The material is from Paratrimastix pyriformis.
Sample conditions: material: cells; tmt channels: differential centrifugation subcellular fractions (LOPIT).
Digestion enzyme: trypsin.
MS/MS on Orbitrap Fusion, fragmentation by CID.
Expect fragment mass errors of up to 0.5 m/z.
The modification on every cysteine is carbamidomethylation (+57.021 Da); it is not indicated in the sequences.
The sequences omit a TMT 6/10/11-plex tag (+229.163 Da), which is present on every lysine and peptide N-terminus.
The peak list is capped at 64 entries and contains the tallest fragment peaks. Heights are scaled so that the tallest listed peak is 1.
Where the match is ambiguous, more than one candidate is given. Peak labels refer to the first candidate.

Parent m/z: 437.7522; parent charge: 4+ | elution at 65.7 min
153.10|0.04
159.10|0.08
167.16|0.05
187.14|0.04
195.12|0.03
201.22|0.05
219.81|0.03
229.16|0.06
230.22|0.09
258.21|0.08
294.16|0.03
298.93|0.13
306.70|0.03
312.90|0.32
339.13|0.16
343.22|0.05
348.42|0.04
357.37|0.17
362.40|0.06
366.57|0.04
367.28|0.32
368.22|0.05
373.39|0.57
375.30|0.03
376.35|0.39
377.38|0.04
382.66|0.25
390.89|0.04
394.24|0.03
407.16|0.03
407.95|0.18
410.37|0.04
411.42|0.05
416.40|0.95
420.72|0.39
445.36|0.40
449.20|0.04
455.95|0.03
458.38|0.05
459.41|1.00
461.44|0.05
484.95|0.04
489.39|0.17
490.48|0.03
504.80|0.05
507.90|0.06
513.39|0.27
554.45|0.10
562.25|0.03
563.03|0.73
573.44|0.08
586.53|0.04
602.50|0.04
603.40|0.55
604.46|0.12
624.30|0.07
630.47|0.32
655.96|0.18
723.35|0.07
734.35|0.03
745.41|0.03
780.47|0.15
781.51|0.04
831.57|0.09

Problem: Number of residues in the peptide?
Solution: 11 residues.

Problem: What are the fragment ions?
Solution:
159.10,imm W
312.90,b3++
339.13,b7+++ or a1
367.28,b1
368.22,b1 13C
376.35,y1
377.38,y1 13C
382.66,b8+++
390.89,b5++
407.95,y5-NH3++
410.37,a2
416.40,y5++
420.72,b9+++
459.41,b6++
484.95,y6++
489.39,y2
490.48,y2 13C
507.90,b7++
513.39,y7++
563.03,y8++
573.44,b8++
603.40,y3
604.46,y3 13C
624.30,b3
630.47,b9++
655.96,y9++
723.35,b4
780.47,b5
781.51,b5 13C
831.57,y5

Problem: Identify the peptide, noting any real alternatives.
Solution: HAWVGHPMNLK
Conf.: 99%